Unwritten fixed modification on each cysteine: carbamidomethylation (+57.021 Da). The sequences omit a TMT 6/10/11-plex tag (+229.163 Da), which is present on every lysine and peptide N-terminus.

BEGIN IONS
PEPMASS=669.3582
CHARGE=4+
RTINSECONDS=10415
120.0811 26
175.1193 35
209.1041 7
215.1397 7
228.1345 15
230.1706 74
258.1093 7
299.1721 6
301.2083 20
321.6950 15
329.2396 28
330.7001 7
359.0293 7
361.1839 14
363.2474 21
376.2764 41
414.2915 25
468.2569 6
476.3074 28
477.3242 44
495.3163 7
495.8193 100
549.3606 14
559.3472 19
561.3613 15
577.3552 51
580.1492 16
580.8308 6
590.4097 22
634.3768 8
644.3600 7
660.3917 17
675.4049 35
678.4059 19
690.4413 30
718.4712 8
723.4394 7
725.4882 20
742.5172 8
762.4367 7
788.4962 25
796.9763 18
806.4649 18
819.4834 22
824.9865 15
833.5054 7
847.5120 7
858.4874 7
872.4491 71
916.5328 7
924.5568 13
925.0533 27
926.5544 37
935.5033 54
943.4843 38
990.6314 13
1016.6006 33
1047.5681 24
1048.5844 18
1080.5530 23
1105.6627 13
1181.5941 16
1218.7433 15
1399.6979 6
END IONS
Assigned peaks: 175.1193 y1, 361.1839 y3, 872.4491 y8, 943.4843 y9, 1080.5530 y10, 1181.5941 y11, 1399.6979 y13, 329.2396 b1, 476.3074 b2, 577.3552 b3, 678.4059 b4, 806.4649 b5, 935.5033 b6, 1048.5844 b7, 559.3472 b3-H2O, 660.3917 b4-H2O, 549.3606 a3, 299.1721 VQA internal, 120.0811 immonium F, 230.1706 tag ion
Candidates, best first: {"VFTTQELVQAFTHAPATLEADR": "secure"}
Precursor mass error: +2.7 ppm; Bond coverage: 14 of 21; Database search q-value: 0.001; Measured neutral mass: 2673.404 Da; Residues the ladder does not order: V8-Q9, A10-F11, P15-E19, A20-D21

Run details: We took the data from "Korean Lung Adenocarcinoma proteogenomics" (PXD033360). Species sampled: Homo sapiens. The protease used was trypsin. MS/MS on Q Exactive, fragmentation by HCD.